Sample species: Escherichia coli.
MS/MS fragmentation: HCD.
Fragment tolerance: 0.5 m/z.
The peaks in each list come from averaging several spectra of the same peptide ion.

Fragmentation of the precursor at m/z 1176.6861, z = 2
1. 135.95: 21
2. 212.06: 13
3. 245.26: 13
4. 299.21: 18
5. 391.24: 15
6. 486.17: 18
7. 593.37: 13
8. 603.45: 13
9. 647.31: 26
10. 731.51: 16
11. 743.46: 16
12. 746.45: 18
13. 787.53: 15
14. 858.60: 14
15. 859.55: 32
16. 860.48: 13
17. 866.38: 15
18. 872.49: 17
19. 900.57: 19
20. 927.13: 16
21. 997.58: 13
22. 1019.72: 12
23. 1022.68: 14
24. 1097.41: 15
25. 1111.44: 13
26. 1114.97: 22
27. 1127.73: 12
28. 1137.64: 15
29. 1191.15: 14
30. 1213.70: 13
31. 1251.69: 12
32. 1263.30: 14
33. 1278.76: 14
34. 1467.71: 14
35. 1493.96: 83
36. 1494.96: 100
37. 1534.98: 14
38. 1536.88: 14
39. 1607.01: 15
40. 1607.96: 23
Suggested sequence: VGYQAQVIPALLAGLALGVIETR, probability 60%
Peak identities: y7 787.53, y8 858.60, y15 1493.96, y16 1607.01, b6 647.31, b7 746.45, b8 859.55, b15 1494.96, b8 13C 860.48